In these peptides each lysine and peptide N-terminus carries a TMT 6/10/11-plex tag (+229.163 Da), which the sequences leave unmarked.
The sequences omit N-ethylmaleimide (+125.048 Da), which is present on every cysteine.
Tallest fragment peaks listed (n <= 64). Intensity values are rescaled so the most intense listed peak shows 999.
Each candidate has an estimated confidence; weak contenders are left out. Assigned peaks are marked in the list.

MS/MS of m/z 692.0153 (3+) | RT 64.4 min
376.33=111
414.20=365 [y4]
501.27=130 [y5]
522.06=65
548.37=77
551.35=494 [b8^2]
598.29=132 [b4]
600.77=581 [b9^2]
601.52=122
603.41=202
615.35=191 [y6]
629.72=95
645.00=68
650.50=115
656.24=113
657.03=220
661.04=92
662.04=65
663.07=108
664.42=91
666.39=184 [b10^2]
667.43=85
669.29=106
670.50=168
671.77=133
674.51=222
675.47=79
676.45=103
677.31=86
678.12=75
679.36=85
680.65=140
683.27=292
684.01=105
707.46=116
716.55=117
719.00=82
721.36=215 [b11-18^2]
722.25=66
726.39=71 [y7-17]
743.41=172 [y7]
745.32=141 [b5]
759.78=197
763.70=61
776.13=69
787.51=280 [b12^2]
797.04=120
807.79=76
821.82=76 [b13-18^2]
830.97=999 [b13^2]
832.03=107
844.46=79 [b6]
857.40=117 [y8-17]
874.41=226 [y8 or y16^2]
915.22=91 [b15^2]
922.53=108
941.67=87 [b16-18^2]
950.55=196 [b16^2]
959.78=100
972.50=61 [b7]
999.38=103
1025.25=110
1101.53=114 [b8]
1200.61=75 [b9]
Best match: D(-h2o)DGVFVQEVMQNSPAAR
Match confidence: 0.45
Alternatives: DD(-h2o)GVFVQEVMQNSPAAR, 0.45
Protein match: AHNAK nucleoprotein (Ahnak, E9Q616); Organism: Mus musculus

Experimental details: The biological material was derived from Mus musculus. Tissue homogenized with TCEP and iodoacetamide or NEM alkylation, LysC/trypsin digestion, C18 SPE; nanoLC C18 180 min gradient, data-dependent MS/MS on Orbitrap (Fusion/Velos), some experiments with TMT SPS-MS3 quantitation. Proteins were proteolysed with trypsin. MS2 spectra: CID, acquired on LTQ Orbitrap Velos. Expect fragment mass errors of up to 0.5 m/z.